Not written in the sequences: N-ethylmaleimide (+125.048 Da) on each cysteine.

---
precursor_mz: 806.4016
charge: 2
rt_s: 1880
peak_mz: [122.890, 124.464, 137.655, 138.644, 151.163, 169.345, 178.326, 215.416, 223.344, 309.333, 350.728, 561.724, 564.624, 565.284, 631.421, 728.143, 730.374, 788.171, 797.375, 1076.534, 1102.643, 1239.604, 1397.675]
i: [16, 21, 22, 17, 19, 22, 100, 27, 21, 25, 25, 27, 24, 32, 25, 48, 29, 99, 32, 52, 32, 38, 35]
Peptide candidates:
#1 LTASYGTISQGDRDK (about even, 60%)
Precursor neutral mass: 1610.789 Da
Assignments: 1076.534 [y10], 1239.604 [y11], 1397.675 [y13]

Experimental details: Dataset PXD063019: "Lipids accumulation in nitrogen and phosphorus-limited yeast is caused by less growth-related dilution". The study covers Yarrowia lipolytica and Rhodotorula toruloides. The sample: strain: IFO0880; material: cells; method: label-free data-dependent acquisition, Orbitrap Fusion Lumos. Peptides were produced with trypsin as the protease. MS2 fragmentation method: HCD.